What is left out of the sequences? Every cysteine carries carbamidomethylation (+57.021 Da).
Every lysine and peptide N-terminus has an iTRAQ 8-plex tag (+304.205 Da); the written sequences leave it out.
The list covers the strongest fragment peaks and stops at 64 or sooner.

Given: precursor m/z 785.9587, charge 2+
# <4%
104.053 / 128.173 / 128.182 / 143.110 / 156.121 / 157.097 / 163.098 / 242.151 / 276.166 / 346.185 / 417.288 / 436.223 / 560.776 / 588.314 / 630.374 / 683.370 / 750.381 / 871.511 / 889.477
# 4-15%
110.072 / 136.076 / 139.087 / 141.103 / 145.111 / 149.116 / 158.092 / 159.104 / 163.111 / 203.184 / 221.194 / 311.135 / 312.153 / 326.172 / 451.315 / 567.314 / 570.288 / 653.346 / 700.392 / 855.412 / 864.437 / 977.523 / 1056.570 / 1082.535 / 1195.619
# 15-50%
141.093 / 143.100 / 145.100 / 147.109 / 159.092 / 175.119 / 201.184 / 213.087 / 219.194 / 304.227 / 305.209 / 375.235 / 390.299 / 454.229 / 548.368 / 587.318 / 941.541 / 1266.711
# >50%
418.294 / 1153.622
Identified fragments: y1 175.12, y2 276.17, y3 375.24, y5 587.32, y6 700.39, y8 941.54, y9 1056.57, y10 1153.62, b1 418.29, b3 630.37, b5 871.51, y1-NH3 158.09, y5-NH3 570.29, y6-NH3 683.37, a1 390.30, internal-PD 213.09, internal-LQ 242.15, internal-PDV 312.15, internal-PDL 326.17, internal-PDLQ 454.23, internal-PDLQI 567.31
What it could be:
1) LPDLQIPDVTR - confident, 99%
Formula: C63[13C]7H119N18[15N]O21; Theoretical neutral mass: 1569.9033 Da; Mass error: -0.3 ppm; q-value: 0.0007; Order not fixed by the main ion series: L4-Q5, P7-D8

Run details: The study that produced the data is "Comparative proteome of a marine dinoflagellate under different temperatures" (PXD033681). Source organism: Prorocentrum donghaiense. The sample: material: cells; medium: K medium in filtered seawater (30 psu); itraq mix: 19, 22, 25 and 28 °C, two biological replicates each. Proteolysis was carried out with trypsin. The mass spectrometer used was Q Exactive, with HCD as the fragmentation method.